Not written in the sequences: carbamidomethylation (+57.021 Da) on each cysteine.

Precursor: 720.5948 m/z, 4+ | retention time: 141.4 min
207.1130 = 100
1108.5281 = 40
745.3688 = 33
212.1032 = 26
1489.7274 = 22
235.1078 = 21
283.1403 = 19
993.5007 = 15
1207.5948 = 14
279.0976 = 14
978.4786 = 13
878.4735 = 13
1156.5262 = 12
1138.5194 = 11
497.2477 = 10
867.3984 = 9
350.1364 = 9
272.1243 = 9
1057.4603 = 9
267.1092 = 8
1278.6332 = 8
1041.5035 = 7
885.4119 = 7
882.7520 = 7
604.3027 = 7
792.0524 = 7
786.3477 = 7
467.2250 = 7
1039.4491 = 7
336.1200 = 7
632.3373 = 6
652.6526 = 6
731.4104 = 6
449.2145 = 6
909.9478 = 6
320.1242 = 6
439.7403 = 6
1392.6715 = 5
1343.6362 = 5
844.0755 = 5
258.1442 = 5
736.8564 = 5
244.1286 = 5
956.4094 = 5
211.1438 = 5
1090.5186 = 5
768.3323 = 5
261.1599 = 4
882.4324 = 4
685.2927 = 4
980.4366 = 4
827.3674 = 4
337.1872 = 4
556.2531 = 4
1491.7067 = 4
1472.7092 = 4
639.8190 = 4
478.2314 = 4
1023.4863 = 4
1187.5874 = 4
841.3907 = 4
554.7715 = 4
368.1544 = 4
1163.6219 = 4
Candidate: AYDGVGDFVHETVPNAVDDFVREAEK
Chance of being right: 0.99
Calculated mass: 2878.3410 Da | Cleavages seen: 14 of 25 | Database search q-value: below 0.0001 | Protein's organism: Caenorhabditis elegans | Order taken from the database: A1-Y2, G4-V5, G6-V9, E11-V13, R22-K26
Identified fragments:
207.1130 = 100 (a2)
1108.5281 = 40 (y9)
745.3688 = 33 (y13 2+)
212.1032 = 26 (internal-PN)
1489.7274 = 22 (y13)
235.1078 = 21 (b2)
283.1403 = 19 (internal-PNA)
993.5007 = 15 (y8)
1207.5948 = 14 (y10)
279.0976 = 14 (internal-YD)
978.4786 = 13 (y17 2+)
878.4735 = 13 (y7)
1156.5262 = 12 (unknown)
1138.5194 = 11 (unknown)
497.2477 = 10 (unknown)
867.3984 = 9 (unknown)
350.1364 = 9 (b3)
272.1243 = 9 (internal-DGV)
1057.4603 = 9 (unknown)
267.1092 = 8 (internal-HE)
1278.6332 = 8 (y11)
1041.5035 = 7 (unknown)
885.4119 = 7 (unknown)
882.7520 = 7 (unknown)
604.3027 = 7 (y10 2+)
792.0524 = 7 (y21 3+)
786.3477 = 7 (unknown)
467.2250 = 7 (internal-VHET)
1039.4491 = 7 (unknown)
336.1200 = 7 (internal-YDG)
632.3373 = 6 (y5)
652.6526 = 6 (y17 3+)
731.4104 = 6 (y6)
449.2145 = 6 (unknown)
909.9478 = 6 (y16 2+)
320.1242 = 6 (internal-GDF)
439.7403 = 6 (y7 2+)
1392.6715 = 5 (y12)
1343.6362 = 5 (unknown)
844.0755 = 5 (y23 3+)
258.1442 = 5 (y2-H2O)
736.8564 = 5 (y13-NH3 2+)
244.1286 = 5 (unknown)
956.4094 = 5 (unknown)
211.1438 = 5 (unknown)
1090.5186 = 5 (y9-H2O)
768.3323 = 5 (unknown)
261.1599 = 4 (unknown)
882.4324 = 4 (unknown)
685.2927 = 4 (unknown)
980.4366 = 4 (unknown)
827.3674 = 4 (unknown)
337.1872 = 4 (unknown)
556.2531 = 4 (unknown)
1491.7067 = 4 (unknown)
1472.7092 = 4 (y13-NH3)
639.8190 = 4 (y11 2+)
478.2314 = 4 (unknown)
1023.4863 = 4 (unknown)
1187.5874 = 4 (unknown)
841.3907 = 4 (unknown)
554.7715 = 4 (y9 2+)
368.1544 = 4 (internal-HET)
1163.6219 = 4 (unknown)

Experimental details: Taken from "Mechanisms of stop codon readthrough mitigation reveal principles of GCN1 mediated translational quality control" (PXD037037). The study covers Caenorhabditis elegans and Homo sapiens. The protease used was trypsin. Instrument: Q Exactive HF; fragmentation: HCD.